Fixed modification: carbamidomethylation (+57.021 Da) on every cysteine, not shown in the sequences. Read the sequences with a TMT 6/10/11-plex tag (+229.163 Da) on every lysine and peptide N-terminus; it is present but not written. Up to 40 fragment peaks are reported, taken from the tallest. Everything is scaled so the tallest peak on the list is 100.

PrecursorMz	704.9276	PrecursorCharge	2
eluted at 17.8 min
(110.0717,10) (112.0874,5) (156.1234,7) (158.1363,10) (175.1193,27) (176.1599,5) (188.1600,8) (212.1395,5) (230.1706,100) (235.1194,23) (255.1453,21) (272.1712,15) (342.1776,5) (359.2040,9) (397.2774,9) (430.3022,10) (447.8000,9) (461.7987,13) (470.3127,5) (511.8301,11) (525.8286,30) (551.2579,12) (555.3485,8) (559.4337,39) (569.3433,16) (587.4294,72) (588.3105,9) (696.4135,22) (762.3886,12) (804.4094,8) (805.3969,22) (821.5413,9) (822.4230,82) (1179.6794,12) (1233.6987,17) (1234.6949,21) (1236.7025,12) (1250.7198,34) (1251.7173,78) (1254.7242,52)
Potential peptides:
1. KPHTQSPR | 99%
Mods: only the fixed ones; Theoretical neutral mass: 1407.8352 Da; Precursor error: +3.8 ppm; Matched intensity: 63%; Cleavages seen: 6 of 7; Protein's organism: Mus musculus; Neutral mass: 1407.841 Da
Explained peaks: 230.1706 is tag ion, 822.4230 is y7, 587.4294 is b1, 559.4337 is a1, 525.8286 is b5^2, 175.1193 is y1, 235.1194 is internal PH, 696.4135 is parent-NH3^2, 805.3969 is y7-NH3, 255.1453 is y2-NH3, 569.3433 is b6^2, 272.1712 is y2, 461.7987 is b4^2, 551.2579 is internal PHTQS, 110.0717 is Imm-H, 588.3105 is y5, 821.5413 is b3, 359.2040 is y3, 804.4094 is y7-H2O, 112.0874 is Imm-R-NH3, 342.1776 is y3-NH3

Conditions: Species sampled: Mus musculus. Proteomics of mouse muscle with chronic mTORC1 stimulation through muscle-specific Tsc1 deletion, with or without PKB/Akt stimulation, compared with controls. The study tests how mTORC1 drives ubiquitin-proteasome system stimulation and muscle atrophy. Recorded for this sample: material: skeletal muscle. Protease used: trypsin. Recorded on Q Exactive HF.